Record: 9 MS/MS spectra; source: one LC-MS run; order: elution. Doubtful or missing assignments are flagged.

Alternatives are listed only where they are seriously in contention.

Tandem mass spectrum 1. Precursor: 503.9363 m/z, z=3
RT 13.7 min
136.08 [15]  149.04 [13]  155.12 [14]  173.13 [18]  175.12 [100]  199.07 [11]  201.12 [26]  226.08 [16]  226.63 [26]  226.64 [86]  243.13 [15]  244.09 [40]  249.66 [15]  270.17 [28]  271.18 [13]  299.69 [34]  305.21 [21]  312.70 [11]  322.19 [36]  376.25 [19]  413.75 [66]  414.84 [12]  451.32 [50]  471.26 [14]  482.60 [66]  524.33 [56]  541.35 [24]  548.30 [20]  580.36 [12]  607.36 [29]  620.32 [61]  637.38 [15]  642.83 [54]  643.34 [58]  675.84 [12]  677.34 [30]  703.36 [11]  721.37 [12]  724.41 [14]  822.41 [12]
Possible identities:
* (tmtpro)-AEDTTM(ox)PIRR, 0.85
Molecular formula: C56[13C]7H109N17[15N]2O21S; Share of listed intensity explained: 33%; From protein: Heterochromatin protein 1-binding protein 3 (Hp1bp3, Q3TEA8)
Fragment ions: 175.12 [y1], 541.35 [y4], 271.18 [y4^2], 376.25 [b1], 620.32 [b3], 721.37 [b4], 822.41 [b5], 524.33 [y4-NH3], 703.36 [b4-H2O], 482.60 [prec-CH4SO^3], 305.21 [tag ion]

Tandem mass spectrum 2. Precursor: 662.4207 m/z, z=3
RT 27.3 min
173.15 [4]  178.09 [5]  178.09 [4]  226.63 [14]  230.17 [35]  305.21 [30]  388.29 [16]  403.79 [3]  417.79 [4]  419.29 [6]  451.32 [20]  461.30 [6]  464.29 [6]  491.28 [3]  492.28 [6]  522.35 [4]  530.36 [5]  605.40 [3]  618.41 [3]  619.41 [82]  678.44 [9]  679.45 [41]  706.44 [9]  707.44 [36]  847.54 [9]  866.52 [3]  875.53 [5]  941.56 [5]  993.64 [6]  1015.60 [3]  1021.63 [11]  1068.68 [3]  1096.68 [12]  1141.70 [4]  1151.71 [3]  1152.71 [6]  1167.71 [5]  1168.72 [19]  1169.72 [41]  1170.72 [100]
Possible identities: no reliable match

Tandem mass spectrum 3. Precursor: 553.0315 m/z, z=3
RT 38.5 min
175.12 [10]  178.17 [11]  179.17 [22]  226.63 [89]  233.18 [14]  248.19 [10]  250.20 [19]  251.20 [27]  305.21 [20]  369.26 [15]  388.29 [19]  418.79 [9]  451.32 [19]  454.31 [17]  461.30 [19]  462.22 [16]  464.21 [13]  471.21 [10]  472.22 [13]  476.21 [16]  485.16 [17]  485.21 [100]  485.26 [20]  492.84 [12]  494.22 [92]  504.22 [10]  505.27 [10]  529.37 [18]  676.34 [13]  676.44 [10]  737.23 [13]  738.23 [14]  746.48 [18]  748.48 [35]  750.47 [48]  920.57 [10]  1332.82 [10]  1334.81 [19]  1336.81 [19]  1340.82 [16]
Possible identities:
* (tmtpro)-K(tmtpro)VALEGK(tmtpro), 0.45
Fragment ions: 451.32 [y1], 750.47 [y4], 920.57 [y6], 369.26 [b1^2], 418.79 [b2^2], 454.31 [b3^2], 305.21 [tag ion]

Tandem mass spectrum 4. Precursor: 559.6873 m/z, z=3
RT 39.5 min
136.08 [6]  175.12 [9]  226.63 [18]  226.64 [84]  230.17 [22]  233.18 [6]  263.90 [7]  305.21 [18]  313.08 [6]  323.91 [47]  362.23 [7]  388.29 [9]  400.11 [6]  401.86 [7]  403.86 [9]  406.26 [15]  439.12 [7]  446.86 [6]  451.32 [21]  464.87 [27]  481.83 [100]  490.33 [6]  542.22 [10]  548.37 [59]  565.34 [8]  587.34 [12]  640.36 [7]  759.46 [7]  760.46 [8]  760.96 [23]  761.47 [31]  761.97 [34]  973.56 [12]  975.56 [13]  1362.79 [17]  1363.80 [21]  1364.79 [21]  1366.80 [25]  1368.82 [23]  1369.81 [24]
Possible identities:
* (tmtpro)-TAYGK(tmtpro)PK(tmtpro), 0.70
Fragment ions: 451.32 [y1], 548.37 [y2], 406.26 [b1], 640.36 [b3], 565.34 [b5^2], 136.08 [imm. Y], 305.21 [tag ion]

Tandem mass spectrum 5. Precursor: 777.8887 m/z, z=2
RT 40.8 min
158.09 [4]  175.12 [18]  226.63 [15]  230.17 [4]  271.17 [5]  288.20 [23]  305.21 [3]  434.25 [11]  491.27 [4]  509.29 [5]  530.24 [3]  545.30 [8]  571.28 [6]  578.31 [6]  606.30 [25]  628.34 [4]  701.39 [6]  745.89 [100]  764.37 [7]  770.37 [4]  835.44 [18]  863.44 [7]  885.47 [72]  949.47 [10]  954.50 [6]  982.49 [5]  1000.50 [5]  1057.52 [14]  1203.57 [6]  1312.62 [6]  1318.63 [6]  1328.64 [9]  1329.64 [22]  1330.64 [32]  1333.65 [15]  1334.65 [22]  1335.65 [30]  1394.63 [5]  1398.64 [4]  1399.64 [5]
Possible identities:
* (tmtpro)-EQQTEM(ox)EAIR, 0.75
Fragment ions: 175.12 [y1], 288.20 [y2], 764.37 [y6], 434.25 [b1], 158.09 [y1-NH3], 271.17 [y2-NH3], 1057.52 [y9-CH4SO], 1203.57 [b8-CH4SO], 745.89 [prec-CH4SO^2], 305.21 [tag ion]

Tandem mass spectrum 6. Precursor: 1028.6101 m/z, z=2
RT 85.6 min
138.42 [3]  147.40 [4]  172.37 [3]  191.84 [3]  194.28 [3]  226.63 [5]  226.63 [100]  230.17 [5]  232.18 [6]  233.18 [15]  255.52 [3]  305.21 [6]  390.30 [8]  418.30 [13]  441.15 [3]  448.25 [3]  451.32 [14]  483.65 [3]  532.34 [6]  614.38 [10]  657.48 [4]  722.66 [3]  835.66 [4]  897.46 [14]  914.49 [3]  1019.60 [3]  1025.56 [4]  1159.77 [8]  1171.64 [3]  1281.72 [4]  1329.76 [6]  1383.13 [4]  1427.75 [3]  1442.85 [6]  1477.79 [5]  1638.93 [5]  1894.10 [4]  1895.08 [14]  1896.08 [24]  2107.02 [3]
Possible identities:
* (tmtpro)-INYSDK(tmtpro)LYK(tmtpro), 0.90
Molecular formula: C77[13C]21H157N15[15N]6O25; Share of listed intensity explained: 29%; From protein: Nebulin (Neb, A0A571BF58)
Fragment ions: 451.32 [y1], 614.38 [y2], 1159.77 [y4], 1638.93 [y8], 418.30 [b1], 532.34 [b2], 897.46 [b5], 1329.76 [b6], 1442.85 [b7], 390.30 [a1], 1019.60 [prec-H2O^2], 305.21 [tag ion]

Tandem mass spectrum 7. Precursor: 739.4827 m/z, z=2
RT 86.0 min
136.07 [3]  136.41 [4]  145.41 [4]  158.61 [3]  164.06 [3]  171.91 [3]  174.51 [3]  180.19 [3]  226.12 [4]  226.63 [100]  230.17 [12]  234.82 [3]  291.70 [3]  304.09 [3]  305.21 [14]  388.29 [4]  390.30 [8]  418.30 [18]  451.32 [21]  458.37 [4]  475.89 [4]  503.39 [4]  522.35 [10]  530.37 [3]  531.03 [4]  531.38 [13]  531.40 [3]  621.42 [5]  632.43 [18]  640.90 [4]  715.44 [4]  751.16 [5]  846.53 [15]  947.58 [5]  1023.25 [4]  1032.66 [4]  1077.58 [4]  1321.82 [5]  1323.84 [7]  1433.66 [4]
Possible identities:
* (tmtpro)-LITPQVAK(tmtpro), 0.90
Molecular formula: C56[13C]14H122N12[15N]4O17; Share of listed intensity explained: 38%; From protein: Protein PAT1 homolog 1 (Patl1, Q3TC46)
Fragment ions: 451.32 [y1], 522.35 [y2], 621.42 [y3], 846.53 [y5], 947.58 [y6], 418.30 [b1], 531.38 [b2], 632.43 [b3], 390.30 [a1], 503.39 [a2], 305.21 [tag ion]

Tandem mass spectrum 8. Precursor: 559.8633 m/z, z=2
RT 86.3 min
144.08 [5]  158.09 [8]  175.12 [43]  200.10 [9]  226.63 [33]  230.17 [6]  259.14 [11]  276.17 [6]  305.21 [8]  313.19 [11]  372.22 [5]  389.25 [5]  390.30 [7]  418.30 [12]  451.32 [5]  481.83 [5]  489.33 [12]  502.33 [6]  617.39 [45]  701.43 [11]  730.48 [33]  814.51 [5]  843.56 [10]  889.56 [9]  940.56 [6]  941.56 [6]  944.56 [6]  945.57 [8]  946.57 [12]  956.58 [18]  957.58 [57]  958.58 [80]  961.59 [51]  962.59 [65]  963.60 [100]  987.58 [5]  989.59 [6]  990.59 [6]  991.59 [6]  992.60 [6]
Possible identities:
* (tmtpro)-LAQLITR, 0.45
* (tmtpro)-LAQIITR, 0.45
Leucine and isoleucine cannot be told apart here.
Fragment ions (first sequence): 175.12 [y1], 276.17 [y2], 389.25 [y3], 502.33 [y4], 701.43 [y6], 418.30 [b1], 489.33 [b2], 617.39 [b3], 730.48 [b4], 843.56 [b5], 158.09 [y1-NH3], 259.14 [y2-NH3], 372.22 [y3-NH3], 390.30 [a1], 313.19 [int AQL], 305.21 [tag ion]

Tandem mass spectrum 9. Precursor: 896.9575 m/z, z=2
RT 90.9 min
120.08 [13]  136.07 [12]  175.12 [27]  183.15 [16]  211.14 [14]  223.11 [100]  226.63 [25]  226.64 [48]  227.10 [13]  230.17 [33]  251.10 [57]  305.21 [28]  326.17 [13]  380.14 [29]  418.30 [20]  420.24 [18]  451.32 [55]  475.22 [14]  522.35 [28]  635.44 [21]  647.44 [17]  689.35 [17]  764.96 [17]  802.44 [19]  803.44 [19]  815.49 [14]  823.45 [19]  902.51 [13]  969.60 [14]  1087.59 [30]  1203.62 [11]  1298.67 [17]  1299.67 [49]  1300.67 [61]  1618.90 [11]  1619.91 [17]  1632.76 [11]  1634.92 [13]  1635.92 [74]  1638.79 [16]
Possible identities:
* (tmtpro)-IEELEEEIEAER, 0.15
* (tmtpro)-IEELEEELEAER, 0.15
Leucine and isoleucine cannot be told apart here.
Fragment ions (first sequence): 175.12 [y1], 418.30 [b1], 305.21 [tag ion]

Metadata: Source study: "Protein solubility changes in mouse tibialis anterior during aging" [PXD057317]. Organism: Mus musculus. Tissue fractions run on short SDS gels, in-gel trypsin digestion, 18-plex TMT labelling, pooled, basic pH reverse-phase HPLC fractionation, nano C18 LC-MS/MS (90 min) on Orbitrap Exploris 480, data-dependent HCD. The sample: material: tibialis anterior muscle; fraction: 30. The proteins had been digested by trypsin. For these measurements the instrument was Orbitrap Exploris 480 and fragmentation was done by HCD.